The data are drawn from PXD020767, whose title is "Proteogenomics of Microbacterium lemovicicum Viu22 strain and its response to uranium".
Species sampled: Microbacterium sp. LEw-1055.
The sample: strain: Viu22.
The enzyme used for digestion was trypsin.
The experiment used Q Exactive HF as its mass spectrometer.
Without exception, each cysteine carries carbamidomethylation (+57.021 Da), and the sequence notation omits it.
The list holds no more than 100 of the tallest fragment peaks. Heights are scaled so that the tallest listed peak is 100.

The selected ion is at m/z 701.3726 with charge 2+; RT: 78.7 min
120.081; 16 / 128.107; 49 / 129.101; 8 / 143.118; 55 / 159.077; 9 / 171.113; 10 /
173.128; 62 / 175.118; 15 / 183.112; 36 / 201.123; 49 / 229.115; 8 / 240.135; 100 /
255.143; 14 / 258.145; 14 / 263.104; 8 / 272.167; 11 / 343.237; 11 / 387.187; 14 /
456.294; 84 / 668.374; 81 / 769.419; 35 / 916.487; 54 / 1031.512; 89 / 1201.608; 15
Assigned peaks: 175.118 y1 | 272.167 y2 | 456.294 y4 | 668.374 y6 | 769.419 y7 | 916.487 y8 | 1031.512 y9 | 1201.608 y11 | 201.123 b2 | 258.145 b3 | 255.143 y2-NH3 | 183.112 b2-H2O | 240.135 b3-H2O | 173.128 a2 | 143.118 GI-CO internal | 159.077 TG internal | 171.113 GI internal | 263.104 DF internal | 387.187 TGID internal | 120.081 imm F
Candidate: VTGIDFTPDIAPR
Confidence: 99%
Precursor error: +0.5 ppm
Cleavages seen: 9 of 12
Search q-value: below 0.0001
Observed mass: 1400.731 Da
Residues the ladder does not order: V1-T2, P8-D9, I10-A11